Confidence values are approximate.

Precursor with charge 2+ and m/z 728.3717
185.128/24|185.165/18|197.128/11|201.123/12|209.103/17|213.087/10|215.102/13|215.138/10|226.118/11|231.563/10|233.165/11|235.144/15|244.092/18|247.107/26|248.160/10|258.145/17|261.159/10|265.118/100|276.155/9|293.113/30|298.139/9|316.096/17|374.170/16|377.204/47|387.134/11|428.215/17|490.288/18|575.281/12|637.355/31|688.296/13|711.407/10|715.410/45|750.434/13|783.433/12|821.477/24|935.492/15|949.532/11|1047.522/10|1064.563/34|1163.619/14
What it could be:
1. EYVDQALFITEK - 99%
Elemental formula: C67H102N14O22; Theoretical neutral mass: 1454.7293 Da; Precursor error: -0.3 ppm; Matched intensity: 65%; Backbone bonds with an ion: 9 of 11; Protein match: Carbamoyl-phosphate synthase, large subunit (carB2, Q8KC34); Location: 270-281; Organism: Chlorobaculum tepidum; Precursor neutral mass: 1454.729 Da
Assignments: {"185.128": "internal-AL", "197.128": "internal-IT-H2O", "215.102": "internal-VD", "215.138": "internal-IT", "233.165": "internal-LF-CO", "244.092": "internal-DQ", "258.145": "y2-H2O", "261.159": "internal-LF", "265.118": "a2", "276.155": "y2", "293.113": "b2", "374.170": "b3-H2O", "377.204": "y3", "428.215": "internal-DQAL", "490.288": "y4", "637.355": "y5", "688.296": "b6-H2O", "750.434": "y6", "821.477": "y7", "949.532": "y8", "1064.563": "y9", "1163.619": "y10"}

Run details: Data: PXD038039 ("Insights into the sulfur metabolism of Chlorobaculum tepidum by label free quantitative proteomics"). Organism(s): Chlorobaculum tepidum TLS. Sample conditions: material: whole cell lysate; time: 40 hours post incubation. The protease used was trypsin. Fragmented by HCD.